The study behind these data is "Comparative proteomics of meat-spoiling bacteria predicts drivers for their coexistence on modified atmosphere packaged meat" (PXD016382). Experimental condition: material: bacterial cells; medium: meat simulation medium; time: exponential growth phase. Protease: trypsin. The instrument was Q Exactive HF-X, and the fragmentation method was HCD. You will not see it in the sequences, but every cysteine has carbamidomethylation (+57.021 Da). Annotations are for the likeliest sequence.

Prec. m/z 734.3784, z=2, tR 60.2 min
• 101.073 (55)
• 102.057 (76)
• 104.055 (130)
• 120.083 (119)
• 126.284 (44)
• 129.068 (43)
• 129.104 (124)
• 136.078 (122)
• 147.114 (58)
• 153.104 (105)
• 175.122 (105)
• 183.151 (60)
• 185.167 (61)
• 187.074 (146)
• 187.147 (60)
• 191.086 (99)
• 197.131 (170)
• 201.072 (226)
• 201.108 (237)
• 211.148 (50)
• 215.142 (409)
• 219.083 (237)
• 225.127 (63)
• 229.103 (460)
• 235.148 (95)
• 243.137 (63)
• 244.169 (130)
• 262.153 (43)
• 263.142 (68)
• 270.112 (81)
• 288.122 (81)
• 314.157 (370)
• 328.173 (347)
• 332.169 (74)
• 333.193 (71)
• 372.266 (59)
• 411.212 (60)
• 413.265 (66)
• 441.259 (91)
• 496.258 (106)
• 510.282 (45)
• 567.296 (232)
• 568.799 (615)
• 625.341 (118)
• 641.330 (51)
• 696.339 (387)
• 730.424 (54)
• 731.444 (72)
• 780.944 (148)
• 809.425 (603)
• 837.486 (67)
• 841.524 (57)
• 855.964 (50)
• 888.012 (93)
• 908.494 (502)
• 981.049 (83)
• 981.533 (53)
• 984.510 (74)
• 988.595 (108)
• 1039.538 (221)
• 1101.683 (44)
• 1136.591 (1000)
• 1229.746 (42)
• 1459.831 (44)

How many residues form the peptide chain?
Number of residues: 13.

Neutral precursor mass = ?
1466.742 Da, found by subtracting 1.00728 from the m/z and multiplying the difference by 2.

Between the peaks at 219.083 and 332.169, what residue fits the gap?
With a residue mass of 113.084, leucine or isoleucine (L/I) matches the gap of 113.086.

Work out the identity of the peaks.
immonium E 102.057
immonium M 104.055
immonium Y 136.078
y1 175.122
int LP-CO 183.151
a2 191.086
b2-H2O 201.072
int PM-CO 201.108
int LP 211.148
int IE-CO 215.142
b2 219.083
int IE-H2O 225.127
int PM 229.103
int IE 243.137
y2 262.153
b3-H2O 314.157
int PMV 328.173
b3 332.169
y3 333.193
b4-H2O 411.212
int LPMV 441.259
y4 496.258
y5 567.296
y10^2+ 568.799
y11^2+ 625.341
y6 696.339
y7 809.425
y8 908.494
y9 1039.538
y10 1136.591

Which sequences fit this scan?
MSLPMVIEAYASR [0.99]

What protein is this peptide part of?
PTS system mannose-specific EIIAB component (RAK27_14615, A0AAW9JTM5, Carnobacterium maltaromaticum), residues 93 to 105.

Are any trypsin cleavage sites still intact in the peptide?
No.

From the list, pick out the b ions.
b2 and b3.